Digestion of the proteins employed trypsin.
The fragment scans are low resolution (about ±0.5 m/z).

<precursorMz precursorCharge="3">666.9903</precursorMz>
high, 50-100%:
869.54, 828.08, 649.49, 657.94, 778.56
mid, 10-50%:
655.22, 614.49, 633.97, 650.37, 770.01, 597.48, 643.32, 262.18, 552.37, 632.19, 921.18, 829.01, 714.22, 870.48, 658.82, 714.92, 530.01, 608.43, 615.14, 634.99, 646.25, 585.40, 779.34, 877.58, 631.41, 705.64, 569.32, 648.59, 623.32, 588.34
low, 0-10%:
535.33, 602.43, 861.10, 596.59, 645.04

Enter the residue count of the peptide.
18 amino acid residues.

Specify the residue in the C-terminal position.
Arginine [R].

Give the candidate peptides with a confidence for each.
ASSVVQETQGHDNIRDSR
Confidence in the match: high, 99%

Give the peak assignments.
262.18 y2; 535.33 y9^2; 552.37 y14^3; 585.40 y15^3; 614.49 y16^3; 646.25 y5; 649.49 y11^2; 714.22 y12^2; 778.56 y13^2; 828.08 y14^2; 869.54 b16^2; 877.58 y15^2; 921.18 y16^2